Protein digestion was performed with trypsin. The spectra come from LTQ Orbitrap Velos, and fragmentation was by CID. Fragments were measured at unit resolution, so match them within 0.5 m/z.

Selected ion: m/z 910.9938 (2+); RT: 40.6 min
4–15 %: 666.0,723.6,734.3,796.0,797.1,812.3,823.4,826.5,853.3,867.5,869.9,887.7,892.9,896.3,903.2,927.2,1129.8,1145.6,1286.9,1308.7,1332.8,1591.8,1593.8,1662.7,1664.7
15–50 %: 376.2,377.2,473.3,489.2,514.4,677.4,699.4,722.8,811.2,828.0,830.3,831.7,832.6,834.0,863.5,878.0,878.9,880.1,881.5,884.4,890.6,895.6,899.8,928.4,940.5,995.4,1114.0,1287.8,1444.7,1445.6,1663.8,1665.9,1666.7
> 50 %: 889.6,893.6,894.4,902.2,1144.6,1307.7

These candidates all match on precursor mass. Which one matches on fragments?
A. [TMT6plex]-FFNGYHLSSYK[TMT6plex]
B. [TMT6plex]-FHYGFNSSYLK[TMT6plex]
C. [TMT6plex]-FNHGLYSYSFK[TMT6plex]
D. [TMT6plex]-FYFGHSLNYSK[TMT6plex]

The peptide is [TMT6plex]-FHYGFNSSYLK[TMT6plex] (B).

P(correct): 99%
Assigned peaks:
- y1, 376.2
- b1, 377.2
- y2, 489.2
- b3, 677.4
- y10++, 722.8
- b4, 734.3
- y5, 826.5
- b5-H2O, 863.5
- b5, 881.5
- precursor-H2O++, 902.2
- y6, 940.5
- b6, 995.4
- y8, 1144.6
- y8 M+1, 1145.6
- y9, 1307.7
- y9 M+1, 1308.7
- y10, 1444.7
- b10, 1445.6